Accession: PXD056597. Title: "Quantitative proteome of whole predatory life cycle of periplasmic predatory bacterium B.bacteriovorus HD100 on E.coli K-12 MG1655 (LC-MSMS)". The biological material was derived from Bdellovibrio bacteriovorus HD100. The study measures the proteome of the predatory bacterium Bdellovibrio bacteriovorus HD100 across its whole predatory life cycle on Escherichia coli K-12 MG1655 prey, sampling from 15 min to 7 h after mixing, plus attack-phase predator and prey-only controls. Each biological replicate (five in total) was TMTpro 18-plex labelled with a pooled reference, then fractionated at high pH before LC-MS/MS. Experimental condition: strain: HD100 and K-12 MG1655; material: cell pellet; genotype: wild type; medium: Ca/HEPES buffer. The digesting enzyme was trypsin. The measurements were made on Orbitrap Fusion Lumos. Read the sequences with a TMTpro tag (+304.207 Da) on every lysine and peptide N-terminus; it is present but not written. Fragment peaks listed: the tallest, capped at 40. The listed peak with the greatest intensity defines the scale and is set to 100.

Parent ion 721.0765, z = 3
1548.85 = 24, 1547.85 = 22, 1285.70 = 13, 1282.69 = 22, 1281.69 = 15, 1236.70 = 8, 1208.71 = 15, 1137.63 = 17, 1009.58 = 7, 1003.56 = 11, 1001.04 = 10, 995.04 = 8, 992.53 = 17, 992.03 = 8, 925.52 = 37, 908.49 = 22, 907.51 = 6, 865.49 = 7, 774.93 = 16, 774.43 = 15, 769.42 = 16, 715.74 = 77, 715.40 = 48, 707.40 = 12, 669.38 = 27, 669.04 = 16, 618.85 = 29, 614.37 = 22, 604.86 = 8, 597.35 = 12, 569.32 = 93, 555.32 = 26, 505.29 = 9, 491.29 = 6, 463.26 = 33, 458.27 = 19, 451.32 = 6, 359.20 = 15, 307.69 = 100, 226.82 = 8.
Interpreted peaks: y3 +PSR 359.20 | y5 +VR 614.37 | y5^2 307.69 | y8 +PVD 925.52 | y8^2 463.26 | b7 1009.58 | b7^2 505.29 | b8 +Q 1137.63 | b8^2 569.32 | b9 +V 1236.70 | b9^2 618.85 | b12 +PVD 1547.85 | b12^2 774.43 | y5-NH3 597.35 | y8-H2O 907.51 | y8-NH3 908.49 | a9 1208.71 | prec-NH3^3 715.40 | prec-NH3^3 13C 715.74 | b12^2 13C 774.93 | b12 13C 1548.85
Rank 1: RVGGATYQVPVDVRPSR
Match confidence: fairly confident
Chemical formula: C88[13C]7H158N28[15N]2O27 | Monoisotopic mass: 2160.2088 Da | Mass error: -0.5 ppm | Bonds covered: 5 of 16 | Protein's organism: Bdellovibrio bacteriovorus | Order not fixed by the main ion series: R1-Y7, P10-D12, V13-R14, P15-R17